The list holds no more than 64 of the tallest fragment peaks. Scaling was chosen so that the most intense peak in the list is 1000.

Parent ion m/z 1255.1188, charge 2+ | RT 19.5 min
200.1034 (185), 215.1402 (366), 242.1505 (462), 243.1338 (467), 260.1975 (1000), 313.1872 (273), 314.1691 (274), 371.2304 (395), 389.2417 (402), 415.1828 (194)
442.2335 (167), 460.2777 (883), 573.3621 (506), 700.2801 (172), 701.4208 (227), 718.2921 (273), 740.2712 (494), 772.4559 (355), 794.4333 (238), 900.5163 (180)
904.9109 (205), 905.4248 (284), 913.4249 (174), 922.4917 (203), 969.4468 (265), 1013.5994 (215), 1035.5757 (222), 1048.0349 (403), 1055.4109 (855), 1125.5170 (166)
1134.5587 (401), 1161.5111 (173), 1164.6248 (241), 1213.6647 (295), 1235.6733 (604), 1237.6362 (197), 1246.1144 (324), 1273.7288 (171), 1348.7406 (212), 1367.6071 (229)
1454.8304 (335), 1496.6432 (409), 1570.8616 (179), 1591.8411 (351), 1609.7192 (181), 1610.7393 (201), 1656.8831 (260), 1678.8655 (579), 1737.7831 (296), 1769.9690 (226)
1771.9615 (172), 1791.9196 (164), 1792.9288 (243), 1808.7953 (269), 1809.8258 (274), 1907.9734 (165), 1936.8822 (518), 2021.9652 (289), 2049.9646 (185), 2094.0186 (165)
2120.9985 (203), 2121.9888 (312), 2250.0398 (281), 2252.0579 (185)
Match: LEGDSTDLSDQIAELQAQIAELK with a sodium ion in place of a proton (+21.982 Da) (unlocalised)
How sure: fairly confident
Precursor neutral mass: 2508.223 Da
Assigned peaks: [(260.1975, "y2"), (389.2417, "y3"), (460.2777, "y4"), (573.3621, "y5"), (701.4208, "y6"), (772.4559, "y7"), (900.5163, "y8"), (1013.5994, "y9"), (1454.8304, "y13"), (1591.8411, "y14"), (1678.8655, "y15"), (1048.0349, "y19^2"), (243.1338, "b2"), (415.1828, "b4"), (718.2921, "b7"), (1055.4109, "b10"), (1367.6071, "b13"), (1496.6432, "b14"), (1609.7192, "b15"), (1737.7831, "b16"), (1936.8822, "b18"), (2049.9646, "b19"), (2120.9985, "b20"), (2250.0398, "b21"), (371.2304, "y3-H2O"), (700.2801, "b7-H2O"), (215.1402, "a2"), (2021.9652, "a19"), (1246.1144, "precursor-H2O^2"), (200.1034, "int. QA"), (242.1505, "int. QI"), (313.1872, "int. QIA"), (314.1691, "int. IAE"), (442.2335, "int. QIAE"), (2121.9888, "b20+i")]

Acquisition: This sample is of Homo sapiens origin. The sample was digested using trypsin. The mass spectrometer used for acquisition was Q Exactive HF.